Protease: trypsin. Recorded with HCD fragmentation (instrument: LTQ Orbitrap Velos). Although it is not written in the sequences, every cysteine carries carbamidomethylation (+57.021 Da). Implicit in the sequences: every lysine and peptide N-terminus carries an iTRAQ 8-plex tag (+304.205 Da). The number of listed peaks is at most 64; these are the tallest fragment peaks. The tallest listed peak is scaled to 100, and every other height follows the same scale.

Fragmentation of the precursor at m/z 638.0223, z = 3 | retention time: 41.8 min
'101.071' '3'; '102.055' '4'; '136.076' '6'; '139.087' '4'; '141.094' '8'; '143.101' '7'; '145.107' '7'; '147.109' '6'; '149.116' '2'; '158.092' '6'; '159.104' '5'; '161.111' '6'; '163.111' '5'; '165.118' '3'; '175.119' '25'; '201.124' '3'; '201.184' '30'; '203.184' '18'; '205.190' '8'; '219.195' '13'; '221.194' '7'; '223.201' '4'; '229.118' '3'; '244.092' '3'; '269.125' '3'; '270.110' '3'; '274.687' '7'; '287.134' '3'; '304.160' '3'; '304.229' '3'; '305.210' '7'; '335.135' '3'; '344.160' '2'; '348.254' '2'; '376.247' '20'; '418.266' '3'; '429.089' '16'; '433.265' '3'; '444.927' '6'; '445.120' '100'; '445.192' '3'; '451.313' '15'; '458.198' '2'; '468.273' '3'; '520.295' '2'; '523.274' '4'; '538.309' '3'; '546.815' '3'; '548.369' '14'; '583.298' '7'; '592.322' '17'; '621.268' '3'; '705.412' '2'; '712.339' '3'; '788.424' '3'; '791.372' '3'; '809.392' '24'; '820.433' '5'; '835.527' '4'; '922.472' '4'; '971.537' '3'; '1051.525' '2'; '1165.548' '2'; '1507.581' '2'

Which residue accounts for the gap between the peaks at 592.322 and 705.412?
The step is 113.090; leucine or isoleucine (L/I) has residue mass 113.084 and matches it.

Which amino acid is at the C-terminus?
It is arginine (R).

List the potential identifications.
1. ATDLDQEVKER 99%

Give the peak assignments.
175.119 [y1+], 376.247 [b1+], 592.322 [b3+], 305.210 [tag ion], 158.092 [y1-NH3+], 820.433 [b5+], 835.527 [y4+], 102.055 [imm. E], 304.160 [y2+], 418.266 [y4++], 538.309 [y6-NH3++], 546.815 [y6++], 287.134 [y2-NH3+], 101.071 [imm. Q], 348.254 [a1+], 705.412 [b4+]

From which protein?
Cullin-associated NEDD8-dissociated protein 2 (Cand2, Q9R0L4, Rattus norvegicus), residues 617 to 627.

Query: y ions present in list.
y1, y2, y4 and y6.

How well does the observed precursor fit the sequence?
The error is -3.8 ppm, given a calculated m/z of 638.0247.

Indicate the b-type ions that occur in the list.
b1, b3, b4 and b5.